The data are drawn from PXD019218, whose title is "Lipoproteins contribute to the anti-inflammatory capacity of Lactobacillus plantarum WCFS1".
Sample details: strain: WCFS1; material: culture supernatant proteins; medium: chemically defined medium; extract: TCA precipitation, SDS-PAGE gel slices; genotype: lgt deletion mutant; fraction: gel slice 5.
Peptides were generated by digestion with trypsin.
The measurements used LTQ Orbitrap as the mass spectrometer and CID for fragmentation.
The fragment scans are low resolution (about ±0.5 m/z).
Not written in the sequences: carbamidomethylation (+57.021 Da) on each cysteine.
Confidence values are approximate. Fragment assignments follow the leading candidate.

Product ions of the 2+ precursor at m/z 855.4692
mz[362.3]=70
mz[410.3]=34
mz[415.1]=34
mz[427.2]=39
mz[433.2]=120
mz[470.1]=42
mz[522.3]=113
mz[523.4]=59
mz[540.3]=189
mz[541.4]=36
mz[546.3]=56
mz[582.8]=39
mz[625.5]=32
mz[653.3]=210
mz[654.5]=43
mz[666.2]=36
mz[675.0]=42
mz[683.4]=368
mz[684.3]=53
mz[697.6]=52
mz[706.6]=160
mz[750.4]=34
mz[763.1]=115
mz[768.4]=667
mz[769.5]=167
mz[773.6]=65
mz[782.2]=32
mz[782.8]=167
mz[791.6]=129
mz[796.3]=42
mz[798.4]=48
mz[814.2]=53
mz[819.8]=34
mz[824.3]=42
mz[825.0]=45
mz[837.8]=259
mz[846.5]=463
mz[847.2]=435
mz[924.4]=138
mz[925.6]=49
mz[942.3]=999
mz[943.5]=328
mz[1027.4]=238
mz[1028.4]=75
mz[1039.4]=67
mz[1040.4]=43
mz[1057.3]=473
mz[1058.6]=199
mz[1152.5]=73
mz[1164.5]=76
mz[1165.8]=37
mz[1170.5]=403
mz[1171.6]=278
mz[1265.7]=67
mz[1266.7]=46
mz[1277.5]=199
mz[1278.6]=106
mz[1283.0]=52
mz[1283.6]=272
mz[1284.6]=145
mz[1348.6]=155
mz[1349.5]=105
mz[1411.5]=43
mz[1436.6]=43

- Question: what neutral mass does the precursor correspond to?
  That works out to 1708.924 Da: (m/z − 1.00728) × 2.

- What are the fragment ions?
  y4 433.2
y5 546.3
y6 683.4
y7 798.4
y9 942.3
y10 1057.3
y11 1170.5
y12 1283.6
y13++ 706.6
y14++ 763.1
y15++ 819.8
b4 427.2
b5 540.3
b6 653.3
b7 768.4
b10 1027.4
b11 1164.5
b12 1277.5
b13 1348.6
y4-H2O 415.1
y9-H2O 924.4
y10-H2O 1039.4
y11-H2O 1152.5
y12-H2O 1265.7
b4-NH3 410.3
b5-H2O 522.3
b7-H2O 750.4
a6 625.5
prec-H2O++ 846.5
prec-NH3++ 847.2
b5 iso1 541.4
y6 iso1 684.3
b7 iso1 769.5
y9-H2O iso1 925.6
b10 iso1 1028.4
y11 iso1 1171.6
y12-H2O iso1 1266.7
b12 iso1 1278.6
y12 iso1 1284.6
b13 iso1 1349.5

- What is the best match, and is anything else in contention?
  ANIKLIDSGDHIASQK
Match confidence: 99%

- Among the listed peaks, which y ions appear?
  y4, y5, y6, y7, y9, y10, y11, y12, y13, y14 and y15.

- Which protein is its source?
  Cystine ABC transporter, substrate binding protein (lp_3209, F9UTB5), residues 208 to 223.